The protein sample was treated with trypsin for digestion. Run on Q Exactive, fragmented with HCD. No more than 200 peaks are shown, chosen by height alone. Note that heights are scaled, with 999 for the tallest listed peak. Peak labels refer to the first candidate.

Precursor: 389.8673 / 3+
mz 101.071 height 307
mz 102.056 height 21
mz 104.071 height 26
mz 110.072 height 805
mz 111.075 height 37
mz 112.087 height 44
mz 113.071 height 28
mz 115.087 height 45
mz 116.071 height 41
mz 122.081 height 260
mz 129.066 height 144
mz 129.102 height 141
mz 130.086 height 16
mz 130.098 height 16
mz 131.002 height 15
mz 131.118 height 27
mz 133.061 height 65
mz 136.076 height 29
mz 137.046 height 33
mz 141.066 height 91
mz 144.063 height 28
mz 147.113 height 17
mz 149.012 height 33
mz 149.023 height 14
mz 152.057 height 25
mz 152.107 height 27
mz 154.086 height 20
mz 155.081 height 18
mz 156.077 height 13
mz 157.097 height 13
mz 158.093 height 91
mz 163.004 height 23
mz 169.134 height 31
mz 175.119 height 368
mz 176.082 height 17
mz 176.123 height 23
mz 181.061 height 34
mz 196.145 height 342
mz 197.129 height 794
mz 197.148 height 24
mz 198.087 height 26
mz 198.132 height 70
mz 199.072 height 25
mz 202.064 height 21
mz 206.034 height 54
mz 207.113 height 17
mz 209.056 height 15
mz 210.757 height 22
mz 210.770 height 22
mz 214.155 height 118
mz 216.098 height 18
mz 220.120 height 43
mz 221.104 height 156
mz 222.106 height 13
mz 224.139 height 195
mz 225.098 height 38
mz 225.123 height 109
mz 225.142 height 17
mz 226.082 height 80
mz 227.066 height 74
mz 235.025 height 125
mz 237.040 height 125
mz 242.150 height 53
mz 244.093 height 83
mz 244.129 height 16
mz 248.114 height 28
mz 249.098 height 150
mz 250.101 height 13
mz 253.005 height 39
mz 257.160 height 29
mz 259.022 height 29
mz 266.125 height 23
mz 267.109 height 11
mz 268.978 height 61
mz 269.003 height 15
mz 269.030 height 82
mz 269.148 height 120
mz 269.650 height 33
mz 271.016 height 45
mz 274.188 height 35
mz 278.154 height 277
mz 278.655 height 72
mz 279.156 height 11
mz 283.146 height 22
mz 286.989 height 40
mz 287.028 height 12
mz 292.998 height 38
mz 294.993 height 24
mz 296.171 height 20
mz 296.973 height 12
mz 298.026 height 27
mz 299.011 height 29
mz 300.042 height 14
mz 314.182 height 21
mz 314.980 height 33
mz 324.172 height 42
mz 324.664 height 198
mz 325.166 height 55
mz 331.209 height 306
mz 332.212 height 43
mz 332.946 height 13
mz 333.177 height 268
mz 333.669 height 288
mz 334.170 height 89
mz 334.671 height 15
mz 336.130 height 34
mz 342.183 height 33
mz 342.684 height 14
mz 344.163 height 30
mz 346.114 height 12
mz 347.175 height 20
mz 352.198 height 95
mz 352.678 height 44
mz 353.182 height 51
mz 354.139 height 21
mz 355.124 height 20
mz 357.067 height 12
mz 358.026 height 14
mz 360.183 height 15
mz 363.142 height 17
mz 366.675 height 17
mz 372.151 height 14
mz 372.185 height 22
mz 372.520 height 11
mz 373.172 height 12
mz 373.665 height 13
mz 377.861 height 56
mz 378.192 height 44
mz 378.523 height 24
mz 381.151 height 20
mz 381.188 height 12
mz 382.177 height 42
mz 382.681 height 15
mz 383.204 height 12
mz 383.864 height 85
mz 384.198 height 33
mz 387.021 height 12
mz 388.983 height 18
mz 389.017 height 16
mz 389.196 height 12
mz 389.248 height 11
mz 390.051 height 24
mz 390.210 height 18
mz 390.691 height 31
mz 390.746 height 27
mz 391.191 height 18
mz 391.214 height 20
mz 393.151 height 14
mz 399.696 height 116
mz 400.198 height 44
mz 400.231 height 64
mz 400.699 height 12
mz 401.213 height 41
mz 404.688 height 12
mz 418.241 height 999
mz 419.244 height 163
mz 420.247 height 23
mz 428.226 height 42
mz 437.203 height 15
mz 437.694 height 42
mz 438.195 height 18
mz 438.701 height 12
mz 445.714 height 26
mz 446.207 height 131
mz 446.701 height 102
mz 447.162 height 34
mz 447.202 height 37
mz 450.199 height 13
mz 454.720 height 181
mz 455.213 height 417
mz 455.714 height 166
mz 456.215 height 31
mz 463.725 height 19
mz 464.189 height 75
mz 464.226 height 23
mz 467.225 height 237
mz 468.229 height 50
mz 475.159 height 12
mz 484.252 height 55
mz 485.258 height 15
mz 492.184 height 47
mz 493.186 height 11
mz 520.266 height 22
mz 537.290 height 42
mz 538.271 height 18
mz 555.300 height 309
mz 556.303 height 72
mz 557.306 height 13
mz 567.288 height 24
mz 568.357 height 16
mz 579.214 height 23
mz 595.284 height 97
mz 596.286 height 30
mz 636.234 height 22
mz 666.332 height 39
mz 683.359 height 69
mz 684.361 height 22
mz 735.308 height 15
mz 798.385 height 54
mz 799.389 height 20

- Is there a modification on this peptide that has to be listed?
  No.

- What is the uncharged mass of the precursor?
  Multiplying (m/z − 1.00728) by 3 gives a neutral mass of 1166.580 Da.

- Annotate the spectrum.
  175.119 y1+ +R, 274.188 y2+ +V, 331.209 y3+ +G, 418.241 y4+ +S, 555.300 y5+ +H, 278.154 y5++, 683.359 y6+ +Q, 342.183 y6++, 798.385 y7+ +D, 399.696 y7++, 463.725 y8++ +Q, 520.266 y9++ +L, 242.150 b2+ +QL, 158.093 y1-NH3+, 257.160 y2-NH3+, 314.182 y3-NH3+, 400.231 y4-H2O+, 401.213 y4-NH3+, 537.290 y5-H2O+, 538.271 y5-NH3+, 269.148 y5-H2O++, 666.332 y6-NH3+, 333.177 y6-H2O++, 333.669 y6-NH3++, 454.720 y8-H2O++, 455.213 y8-NH3++, 224.139 b2-H2O+, 225.123 b2-NH3+, 352.198 b3-H2O+, 353.182 b3-NH3+, 467.225 b4-H2O+, 595.284 b5-H2O+, 366.675 b6-H2O++, 101.071 a1+, 214.155 a2+, 383.864 prec-H2O+++, 129.102 GV-CO internal, 157.097 GV internal, 216.098 QD-CO internal, 225.098 HS internal, 244.093 QD internal, 244.129 SGV internal, 266.125 QH internal, 372.151 QDQ internal, 381.151 DQH internal, 381.188 HSGV internal, 110.072 imm. H, 112.087 imm. R-NH3, 111.075 imm. H isotope, 176.123 y1+ isotope, 225.142 b2-H2O+ isotope, 269.650 y5-H2O++ isotope, 278.655 y5++ isotope, 279.156 y5++ 2nd isotope, 332.212 y3+ isotope, 334.170 y6-NH3++ isotope, 334.671 y6-NH3++ 2nd isotope, 342.684 y6++ isotope, 384.198 prec-H2O+++ isotope, 400.198 y7++ isotope, 400.699 y7++ 2nd isotope, 419.244 y4+ isotope, 420.247 y4+ 2nd isotope, 455.714 y8-NH3++ isotope, 456.215 y8-NH3++ 2nd isotope, 464.226 y8++ isotope, 468.229 b4-H2O+ isotope, 556.303 y5+ isotope, 557.306 y5+ 2nd isotope, 596.286 b5-H2O+ isotope, 684.361 y6+ isotope, 799.389 y7+ isotope

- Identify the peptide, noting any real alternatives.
  QLQDQHSGVR [secure]

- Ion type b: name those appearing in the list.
  b2.